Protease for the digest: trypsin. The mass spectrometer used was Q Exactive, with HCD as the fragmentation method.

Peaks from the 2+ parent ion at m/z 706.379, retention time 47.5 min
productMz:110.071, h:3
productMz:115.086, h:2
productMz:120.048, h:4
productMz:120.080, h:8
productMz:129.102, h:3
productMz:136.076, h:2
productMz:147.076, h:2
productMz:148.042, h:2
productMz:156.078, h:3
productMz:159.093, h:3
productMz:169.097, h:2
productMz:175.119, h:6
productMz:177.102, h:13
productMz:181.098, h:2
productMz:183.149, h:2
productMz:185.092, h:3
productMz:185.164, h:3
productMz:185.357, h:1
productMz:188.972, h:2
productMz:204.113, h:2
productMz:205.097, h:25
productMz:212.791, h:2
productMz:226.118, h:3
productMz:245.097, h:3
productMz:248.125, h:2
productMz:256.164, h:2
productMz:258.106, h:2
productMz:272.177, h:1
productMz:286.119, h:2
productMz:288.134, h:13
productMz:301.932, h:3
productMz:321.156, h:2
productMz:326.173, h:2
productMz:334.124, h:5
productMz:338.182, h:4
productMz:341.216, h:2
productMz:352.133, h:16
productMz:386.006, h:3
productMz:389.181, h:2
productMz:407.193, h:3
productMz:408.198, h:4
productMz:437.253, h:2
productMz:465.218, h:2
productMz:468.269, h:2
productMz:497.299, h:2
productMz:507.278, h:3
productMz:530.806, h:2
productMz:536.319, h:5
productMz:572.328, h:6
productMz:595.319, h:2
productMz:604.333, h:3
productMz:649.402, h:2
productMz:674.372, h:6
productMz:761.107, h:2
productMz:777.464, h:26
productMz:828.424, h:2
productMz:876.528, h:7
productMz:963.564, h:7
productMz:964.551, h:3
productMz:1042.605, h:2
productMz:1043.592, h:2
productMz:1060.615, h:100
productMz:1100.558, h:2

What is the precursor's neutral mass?
1410.743 Da, where the mass equals 2 times (m/z − 1.00728).

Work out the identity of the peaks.
175.119	y1
338.182	y2
437.253	y3
536.319	y4
649.402	y5
777.464	y7
876.528	y8
963.564	y9
1060.615	y10
530.806	y10++
604.333	y11++
205.097	b2
352.133	b3
321.156	y2-NH3
1042.605	y10-H2O
1043.592	y10-NH3
572.328	y11-CH4SO++
595.319	y11-H2O++
288.134	b3-CH4SO
334.124	b3-H2O
177.102	a2
674.372	prec-CH4SO++
185.092	int. PS
245.097	int. M(ox)P
341.216	int. VAGI
120.080	imm F
136.076	imm Y

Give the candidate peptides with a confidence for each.
  GFM(ox)PSVAGIVVYR	firm, 99%

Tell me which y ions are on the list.
y1, y2, y3, y4, y5, y7, y8, y9, y10 and y11.

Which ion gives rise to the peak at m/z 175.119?
m/z 175.119 represents y1, namely the last residue (R), charge 1+.

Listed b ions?
b2 and b3.